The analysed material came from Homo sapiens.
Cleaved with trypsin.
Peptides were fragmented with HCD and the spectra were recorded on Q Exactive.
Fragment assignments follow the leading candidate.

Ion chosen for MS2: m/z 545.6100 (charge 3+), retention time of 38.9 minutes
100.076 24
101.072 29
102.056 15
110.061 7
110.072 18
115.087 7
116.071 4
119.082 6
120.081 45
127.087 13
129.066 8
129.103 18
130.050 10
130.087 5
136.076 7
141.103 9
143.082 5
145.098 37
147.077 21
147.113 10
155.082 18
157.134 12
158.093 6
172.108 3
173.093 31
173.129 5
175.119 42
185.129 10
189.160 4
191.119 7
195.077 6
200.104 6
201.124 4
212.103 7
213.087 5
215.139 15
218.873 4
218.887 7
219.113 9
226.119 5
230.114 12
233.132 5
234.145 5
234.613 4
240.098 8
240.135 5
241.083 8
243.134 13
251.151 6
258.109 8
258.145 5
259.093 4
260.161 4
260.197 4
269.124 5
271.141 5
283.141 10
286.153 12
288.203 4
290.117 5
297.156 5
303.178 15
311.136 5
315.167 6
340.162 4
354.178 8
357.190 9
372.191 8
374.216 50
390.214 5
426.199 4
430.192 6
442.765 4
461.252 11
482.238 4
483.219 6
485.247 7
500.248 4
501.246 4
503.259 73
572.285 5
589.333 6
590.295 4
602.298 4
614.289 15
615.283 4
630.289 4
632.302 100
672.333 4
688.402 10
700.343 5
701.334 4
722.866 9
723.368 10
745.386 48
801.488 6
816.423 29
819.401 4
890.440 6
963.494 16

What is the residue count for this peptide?
13 residues long.

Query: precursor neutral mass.
Mass (neutral) 1633.808 Da, computed as (m/z − 1.00728) × 3.

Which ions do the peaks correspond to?
m/z 175.119: y1 +R
m/z 303.178: y2 +Q
m/z 374.216: y3 +A
m/z 503.259: y4 +E
m/z 632.302: y5 +E
m/z 745.386: y6 +L
m/z 816.423: y7 +A
m/z 963.494: y8 +F
m/z 173.093: b2 +AT
m/z 430.192: b4 +QE
m/z 672.333: b5 +K[+114.0429]
m/z 819.401: b6 +F
m/z 890.440: b7 +A
m/z 158.093: y1-NH3
m/z 286.153: y2-NH3
m/z 357.190: y3-NH3
m/z 485.247: y4-H2O
m/z 614.289: y5-H2O
m/z 722.866: y11-H2O²⁺
m/z 155.082: b2-H2O
m/z 283.141: b3-H2O
m/z 145.098: a2
m/z 157.134: AL-CO internal
m/z 172.108: AQ-CO internal
m/z 185.129: AL internal
m/z 191.119: FA-CO internal
m/z 200.104: AQ internal
m/z 212.103: TQ-H2O internal
m/z 215.139: LE-CO internal
m/z 219.113: FA internal
m/z 230.114: TQ internal
m/z 240.098: QE-H2O internal
m/z 241.083: EE-H2O internal
m/z 243.134: LE internal
m/z 258.109: QE internal
m/z 259.093: EE internal
m/z 354.178: EK[+114.0429]-H2O internal
m/z 372.191: EK[+114.0429] internal
m/z 390.214: K[+114.0429]F internal
m/z 461.252: K[+114.0429]FA internal
m/z 482.238: QEK[+114.0429]-H2O internal
m/z 500.248: QEK[+114.0429] internal
m/z 590.295: EK[+114.0429]FA internal
m/z 101.072: immonium Q
m/z 102.056: immonium E
m/z 120.081: immonium F
m/z 723.368: y11-H2O²⁺ iso1

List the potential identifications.
ATQEK[+114.0429]FALEEAQR
How sure: 99%
Alternatives: none

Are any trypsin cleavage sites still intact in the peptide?
Missed sites: 0.

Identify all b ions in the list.
b2, b4, b5, b6 and b7.

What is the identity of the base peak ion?
That peak, m/z 632.302, is y5: the last 5 residues (EEAQR), charge 1+.